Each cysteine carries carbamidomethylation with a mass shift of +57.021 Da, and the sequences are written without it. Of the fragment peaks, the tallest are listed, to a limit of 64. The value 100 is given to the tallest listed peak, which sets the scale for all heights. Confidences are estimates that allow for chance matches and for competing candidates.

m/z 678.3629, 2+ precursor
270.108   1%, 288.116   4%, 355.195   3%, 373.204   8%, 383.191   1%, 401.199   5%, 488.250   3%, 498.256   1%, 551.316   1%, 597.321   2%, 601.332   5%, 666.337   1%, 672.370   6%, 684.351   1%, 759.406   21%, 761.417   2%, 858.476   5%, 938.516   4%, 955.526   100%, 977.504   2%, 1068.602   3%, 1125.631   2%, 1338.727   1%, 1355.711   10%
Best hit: ETGLPVSAINAQR, confident, 99%
Molecular formula: C57H98N18O20 | Theoretical neutral mass: 1354.7205 Da | Precursor mass error: -6.8 ppm | Intensity explained: 95% | Bond coverage: 8 of 12 | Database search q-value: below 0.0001 | Protein match: Letm1 RBD domain-containing protein (PDIGIT_LOCUS2231, A0A9W4U4E5) | Position in protein: 256-268 | Taxon: Periconia digitata | Residues the ladder does not order: E1-T2, N10-R13
Assignments: b3-H2O 270.108 | b3 288.116 | internal PVSA 355.195 | a4 373.204 | b4-H2O 383.191 | b4 401.199 | y4 488.250 | b5 498.256 | b6 597.321 | y5 601.332 | b7-H2O 666.337 | y6 672.370 | b7 684.351 | y7 759.406 | y8 858.476 | y9 955.526 | y10 1068.602 | y11 1125.631 | p 1355.711

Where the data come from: Organism of origin: Periconia digitata. Experimental condition: strain: Y3 (CNCM I-4278); material: mycelium. The proteins were cleaved with trypsin. The mass spectrometer used for acquisition was timsTOF Pro.